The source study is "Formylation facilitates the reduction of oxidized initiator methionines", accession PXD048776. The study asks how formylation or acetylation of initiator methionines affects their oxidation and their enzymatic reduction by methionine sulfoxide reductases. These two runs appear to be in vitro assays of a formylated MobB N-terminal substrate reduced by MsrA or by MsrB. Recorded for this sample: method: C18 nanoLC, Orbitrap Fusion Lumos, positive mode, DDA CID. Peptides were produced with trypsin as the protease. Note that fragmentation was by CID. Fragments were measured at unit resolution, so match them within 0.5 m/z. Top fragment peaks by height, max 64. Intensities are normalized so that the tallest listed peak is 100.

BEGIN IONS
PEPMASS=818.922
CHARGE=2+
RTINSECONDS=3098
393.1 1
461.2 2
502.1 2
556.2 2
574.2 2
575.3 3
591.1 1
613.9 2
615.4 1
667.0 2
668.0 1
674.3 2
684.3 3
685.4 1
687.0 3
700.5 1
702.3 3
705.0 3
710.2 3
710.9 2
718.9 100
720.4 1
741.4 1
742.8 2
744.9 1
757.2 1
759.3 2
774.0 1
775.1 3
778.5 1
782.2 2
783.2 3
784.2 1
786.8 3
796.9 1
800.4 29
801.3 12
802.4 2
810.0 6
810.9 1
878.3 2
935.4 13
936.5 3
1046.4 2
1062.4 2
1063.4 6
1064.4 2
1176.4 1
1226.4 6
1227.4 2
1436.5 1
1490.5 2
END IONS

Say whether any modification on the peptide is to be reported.
Yes; oxidation on M9.

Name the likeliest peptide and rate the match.
SLPIYQGGM(ox)VNSQVK (99%)

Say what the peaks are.
461.2 [y4] | 556.2 [b5-H2O] | 574.2 [b5] | 575.3 [y5] | 613.9 [y11^2] | 684.3 [b6-H2O] | 702.3 [b6] | 718.9 [y13^2] | 810.0 [precursor-H2O^2] | 878.3 [y8] | 935.4 [y9] | 936.5 [y9 M+1] | 1063.4 [y10] | 1064.4 [y10 M+1] | 1226.4 [y11] | 1227.4 [y11 M+1]

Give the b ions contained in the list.
b5 and b6.

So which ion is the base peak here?
m/z 718.9 represents y13^2, namely the last 13 residues (PIYQGGMVNSQVK), charge 2+.

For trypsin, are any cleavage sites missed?
No missed cleavages.

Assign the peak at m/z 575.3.
That's y5 at m/z 575.3, in other words the last 5 residues (NSQVK), charge 1+.